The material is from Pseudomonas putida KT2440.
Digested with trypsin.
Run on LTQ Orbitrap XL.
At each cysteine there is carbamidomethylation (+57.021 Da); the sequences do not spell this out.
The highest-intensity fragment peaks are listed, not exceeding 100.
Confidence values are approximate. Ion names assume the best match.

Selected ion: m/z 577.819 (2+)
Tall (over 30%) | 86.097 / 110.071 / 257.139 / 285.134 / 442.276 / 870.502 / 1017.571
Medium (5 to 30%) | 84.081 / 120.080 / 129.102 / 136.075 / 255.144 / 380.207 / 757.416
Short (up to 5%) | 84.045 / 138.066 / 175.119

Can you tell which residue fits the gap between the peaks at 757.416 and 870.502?
The gap amounts to 113.086; the matching residue is leucine or isoleucine (L/I) at residue mass 113.084.

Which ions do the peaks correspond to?
110.071 is imm(H), 870.502 is y8, 285.134 is b2, 86.097 is imm(L/I), 257.139 is a2, 1017.571 is y9, 442.276 is y4, 757.416 is y7, 380.207 is b3-H2O, 120.080 is imm(F), 255.144 is y2-NH3, 175.119 is y1

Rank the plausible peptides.
HFLSLDGLPR
Conf.: 99%
Could also be: n/a

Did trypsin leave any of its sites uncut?
The peptide contains none.